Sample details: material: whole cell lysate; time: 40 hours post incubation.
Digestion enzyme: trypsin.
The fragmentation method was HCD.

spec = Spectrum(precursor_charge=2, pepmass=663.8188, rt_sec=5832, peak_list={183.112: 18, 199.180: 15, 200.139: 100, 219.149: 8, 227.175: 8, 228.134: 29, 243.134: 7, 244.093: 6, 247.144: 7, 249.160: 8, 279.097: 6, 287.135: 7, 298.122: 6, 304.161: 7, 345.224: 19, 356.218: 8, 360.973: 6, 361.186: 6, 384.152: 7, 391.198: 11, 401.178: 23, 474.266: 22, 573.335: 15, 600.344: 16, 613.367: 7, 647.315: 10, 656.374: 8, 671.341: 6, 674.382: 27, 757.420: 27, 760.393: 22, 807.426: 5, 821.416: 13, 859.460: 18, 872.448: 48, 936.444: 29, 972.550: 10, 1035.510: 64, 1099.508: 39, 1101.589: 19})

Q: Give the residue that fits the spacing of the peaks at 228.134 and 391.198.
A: The gap comes to 163.064. The residue that fits is tyrosine (Y), residue mass 163.063.

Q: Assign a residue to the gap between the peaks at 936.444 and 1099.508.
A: With a residue mass of 163.063, tyrosine (Y) matches the gap of 163.064.

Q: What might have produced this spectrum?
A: {"NLYDM[Oxidation]TVEGIR": "99%"}

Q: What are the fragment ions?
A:
- 200.139: a2
- 228.134: b2
- 279.097: YD internal
- 345.224: y3
- 391.198: b3
- 474.266: y4
- 573.335: y5
- 656.374: y6-H2O
- 674.382: y6
- 757.420: y7-CH4SO
- 821.416: y7
- 872.448: y8-CH4SO
- 936.444: y8
- 1035.510: y9-CH4SO
- 1099.508: y9
Likely co-fragmented peptide: IIELVTSQTPAR [z=2] - b2 227.175, b3 356.218, y7 760.393, y8 859.460, y9 972.550, y10 1101.589